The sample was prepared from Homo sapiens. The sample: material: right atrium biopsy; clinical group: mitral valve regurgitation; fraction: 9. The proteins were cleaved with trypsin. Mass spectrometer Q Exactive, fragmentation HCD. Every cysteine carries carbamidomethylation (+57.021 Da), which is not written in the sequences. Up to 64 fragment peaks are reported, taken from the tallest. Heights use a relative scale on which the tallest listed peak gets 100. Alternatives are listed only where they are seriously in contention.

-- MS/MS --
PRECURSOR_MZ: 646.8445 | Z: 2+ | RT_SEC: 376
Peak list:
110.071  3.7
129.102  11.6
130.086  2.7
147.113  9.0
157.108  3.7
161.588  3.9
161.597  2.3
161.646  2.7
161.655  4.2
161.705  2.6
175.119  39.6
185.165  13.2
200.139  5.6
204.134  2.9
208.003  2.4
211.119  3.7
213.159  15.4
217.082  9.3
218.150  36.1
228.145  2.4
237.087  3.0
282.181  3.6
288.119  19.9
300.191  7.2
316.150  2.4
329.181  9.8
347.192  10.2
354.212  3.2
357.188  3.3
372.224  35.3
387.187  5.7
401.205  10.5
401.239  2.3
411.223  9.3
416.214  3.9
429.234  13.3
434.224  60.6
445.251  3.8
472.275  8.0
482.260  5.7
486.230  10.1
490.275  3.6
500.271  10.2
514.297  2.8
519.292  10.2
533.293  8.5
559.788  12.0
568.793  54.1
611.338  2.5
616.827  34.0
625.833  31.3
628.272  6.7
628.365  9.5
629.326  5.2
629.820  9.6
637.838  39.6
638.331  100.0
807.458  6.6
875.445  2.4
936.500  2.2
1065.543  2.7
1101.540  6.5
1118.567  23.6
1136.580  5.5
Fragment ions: 175.119 y1 +R; 514.297 y4 +IPE; 807.458 y6 +HR; 936.500 y7 +E; 1065.543 y8 +E; 228.145 b2 +AR; 357.188 b3 +E; 486.230 b4 +E; 1118.567 b9; 559.788 b9^2; 157.108 y1-H2O; 211.119 b2-NH3; 875.445 b7-NH3; 1101.540 b9-NH3; 637.838 precursor-H2O^2; 638.331 precursor-NH3^2; 110.071 immonium H
Peptide call: AREEHRIPER (prob. 98%)
Modifications: none
Molecular formula: C53H89N21O17
Theoretical neutral mass: 1291.6745 Da
Error: -0.1 ppm
Bond coverage: 5 of 9
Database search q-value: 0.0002
Source protein: Inter-alpha-trypsin inhibitor heavy chain H3 (ITIH3, Q06033)
Taxon: Homo sapiens
Precursor neutral mass: 1291.674 Da
Residues whose order the peaks leave open: A1-R2, H5-R6, I7-E9